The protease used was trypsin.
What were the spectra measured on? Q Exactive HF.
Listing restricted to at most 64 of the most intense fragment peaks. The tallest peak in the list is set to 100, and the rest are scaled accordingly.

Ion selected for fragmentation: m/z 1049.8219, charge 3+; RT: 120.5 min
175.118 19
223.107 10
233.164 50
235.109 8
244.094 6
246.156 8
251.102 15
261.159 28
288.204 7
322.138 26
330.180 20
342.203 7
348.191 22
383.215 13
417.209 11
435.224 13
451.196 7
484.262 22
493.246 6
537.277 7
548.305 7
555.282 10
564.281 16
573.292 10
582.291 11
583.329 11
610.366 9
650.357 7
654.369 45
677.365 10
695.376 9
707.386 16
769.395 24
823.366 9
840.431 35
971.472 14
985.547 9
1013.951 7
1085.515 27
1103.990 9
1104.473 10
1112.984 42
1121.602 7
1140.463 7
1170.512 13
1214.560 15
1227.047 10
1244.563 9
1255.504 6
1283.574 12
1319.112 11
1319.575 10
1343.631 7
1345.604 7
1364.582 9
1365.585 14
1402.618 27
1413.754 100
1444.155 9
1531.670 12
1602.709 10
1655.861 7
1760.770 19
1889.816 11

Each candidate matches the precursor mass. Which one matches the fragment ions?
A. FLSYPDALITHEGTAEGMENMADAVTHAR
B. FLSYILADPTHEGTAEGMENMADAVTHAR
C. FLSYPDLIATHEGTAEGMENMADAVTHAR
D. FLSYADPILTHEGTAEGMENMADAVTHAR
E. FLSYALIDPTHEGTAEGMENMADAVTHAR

Option: E; peptide: FLSYALIDPTHEGTAEGMENMADAVTHAR.

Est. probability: 99%
Ion assignments: [(175.118, "y1"), (223.107, "int SY-CO"), (233.164, "a2"), (235.109, "int YA"), (244.094, "int EN"), (246.156, "y2"), (251.102, "int SY"), (261.159, "b2"), (322.138, "int SYA"), (330.180, "b3-H2O"), (342.203, "int LID"), (348.191, "b3"), (383.215, "y3"), (435.224, "int LSYA"), (451.196, "int DPTH"), (484.262, "y4"), (493.246, "b4-H2O"), (564.281, "b5-H2O"), (582.291, "b5"), (583.329, "y5"), (654.369, "y6"), (677.365, "b6-H2O"), (695.376, "b6"), (769.395, "y7"), (840.431, "y8"), (971.472, "y9"), (1013.951, "y19^2"), (1085.515, "y10"), (1103.990, "y21-H2O^2"), (1104.473, "y21-NH3^2"), (1112.984, "y21^2"), (1121.602, "b10"), (1170.512, "y22^2"), (1214.560, "y11"), (1227.047, "y23^2"), (1283.574, "y24^2"), (1319.112, "y25^2"), (1345.604, "y12"), (1402.618, "y13"), (1444.155, "y27^2"), (1531.670, "y14"), (1602.709, "y15"), (1760.770, "y17"), (1889.816, "y18")]